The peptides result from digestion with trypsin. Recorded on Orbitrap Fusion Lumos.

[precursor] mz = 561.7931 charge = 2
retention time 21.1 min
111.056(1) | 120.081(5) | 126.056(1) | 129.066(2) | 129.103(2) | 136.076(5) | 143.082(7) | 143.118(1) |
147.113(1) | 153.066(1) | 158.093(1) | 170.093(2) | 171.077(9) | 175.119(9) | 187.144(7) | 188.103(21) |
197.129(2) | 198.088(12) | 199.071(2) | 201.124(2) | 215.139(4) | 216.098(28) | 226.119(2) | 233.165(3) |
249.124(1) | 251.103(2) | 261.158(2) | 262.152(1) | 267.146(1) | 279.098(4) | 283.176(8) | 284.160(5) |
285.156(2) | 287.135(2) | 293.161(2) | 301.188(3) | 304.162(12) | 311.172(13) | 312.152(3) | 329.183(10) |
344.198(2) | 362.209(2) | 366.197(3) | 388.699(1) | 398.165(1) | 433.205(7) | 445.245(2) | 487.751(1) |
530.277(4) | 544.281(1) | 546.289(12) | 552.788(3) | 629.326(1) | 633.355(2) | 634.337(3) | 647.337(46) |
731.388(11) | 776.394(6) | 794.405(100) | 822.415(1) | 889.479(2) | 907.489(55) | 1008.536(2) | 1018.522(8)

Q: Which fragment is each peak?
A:
  175.119 y1 +R
  304.162 y2 +E
  433.205 y3 +E
  546.289 y4 +L
  647.337 y5 +T
  794.405 y6 +F
  907.489 y7 +L
  1008.536 y8 +T
  216.098 b2 +NT
  329.183 b3 +L
  158.093 y1-17
  287.135 y2-17
  629.326 y5-18
  776.394 y6-18
  388.699 y6-18(2+)
  889.479 y7-18
  445.245 y7-18(2+)
  198.088 b2-18
  199.071 b2-17
  311.172 b3-18
  312.152 b3-17
  188.103 a2
  301.188 a3
  552.788 precursor-18(2+)
  187.144 TL-28 internal
  197.129 TL-18 internal
  215.139 TL internal
  233.165 LF-28 internal
  249.124 FT internal
  261.158 LF internal
  344.198 TLF-18 internal
  362.209 TLF internal
  120.081 imm. F

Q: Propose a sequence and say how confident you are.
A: NTLFTLEER, 99%

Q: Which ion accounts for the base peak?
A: At m/z 794.405: y6, corresponding to the last 6 residues (FTLEER), charge 1+.